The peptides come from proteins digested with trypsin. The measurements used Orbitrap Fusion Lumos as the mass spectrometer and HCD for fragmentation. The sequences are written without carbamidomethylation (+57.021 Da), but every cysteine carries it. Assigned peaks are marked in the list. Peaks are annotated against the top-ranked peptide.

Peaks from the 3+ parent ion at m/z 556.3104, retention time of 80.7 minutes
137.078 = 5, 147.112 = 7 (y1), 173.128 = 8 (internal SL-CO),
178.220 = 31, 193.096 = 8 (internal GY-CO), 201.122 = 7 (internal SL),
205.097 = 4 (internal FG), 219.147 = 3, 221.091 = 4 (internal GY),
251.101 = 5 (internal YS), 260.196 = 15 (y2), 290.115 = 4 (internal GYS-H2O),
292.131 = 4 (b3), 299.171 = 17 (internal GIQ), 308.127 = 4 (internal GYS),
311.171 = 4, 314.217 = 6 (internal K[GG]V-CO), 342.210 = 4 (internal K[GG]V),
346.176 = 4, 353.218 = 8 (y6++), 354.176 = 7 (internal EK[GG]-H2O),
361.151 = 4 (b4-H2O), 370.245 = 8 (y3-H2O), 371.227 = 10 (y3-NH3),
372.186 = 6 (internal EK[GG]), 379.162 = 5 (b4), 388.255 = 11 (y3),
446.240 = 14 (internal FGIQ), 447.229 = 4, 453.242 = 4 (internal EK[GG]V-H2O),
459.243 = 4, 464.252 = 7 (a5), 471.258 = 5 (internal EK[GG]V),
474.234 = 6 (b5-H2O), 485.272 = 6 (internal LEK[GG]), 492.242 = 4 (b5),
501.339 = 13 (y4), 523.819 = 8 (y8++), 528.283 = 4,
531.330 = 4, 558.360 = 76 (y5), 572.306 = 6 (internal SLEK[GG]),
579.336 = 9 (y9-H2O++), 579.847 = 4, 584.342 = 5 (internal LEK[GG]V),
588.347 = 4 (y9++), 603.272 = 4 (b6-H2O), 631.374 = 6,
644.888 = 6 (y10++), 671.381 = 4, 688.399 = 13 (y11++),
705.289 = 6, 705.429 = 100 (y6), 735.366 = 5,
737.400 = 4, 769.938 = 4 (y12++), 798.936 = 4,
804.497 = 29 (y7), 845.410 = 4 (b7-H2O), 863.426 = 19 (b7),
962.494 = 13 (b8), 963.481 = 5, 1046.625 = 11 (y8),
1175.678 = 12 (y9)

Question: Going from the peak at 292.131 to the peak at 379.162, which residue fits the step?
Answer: It works out to 87.031, which fits serine (S) (residue mass 87.032).

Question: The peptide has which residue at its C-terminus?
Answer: K = lysine.

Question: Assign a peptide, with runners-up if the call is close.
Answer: AGYSLEK[GG]VFGIQLK (very high)

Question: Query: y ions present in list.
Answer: y1, y2, y3, y4, y5, y6, y7, y8, y9, y10, y11 and y12.

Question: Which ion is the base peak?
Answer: Identity of m/z 705.429: y6 - the last 6 residues (FGIQLK), charge 1+.

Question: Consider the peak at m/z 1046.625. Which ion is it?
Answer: At m/z 1046.625: y8, corresponding to the last 8 residues (KVFGIQLK), charge 1+.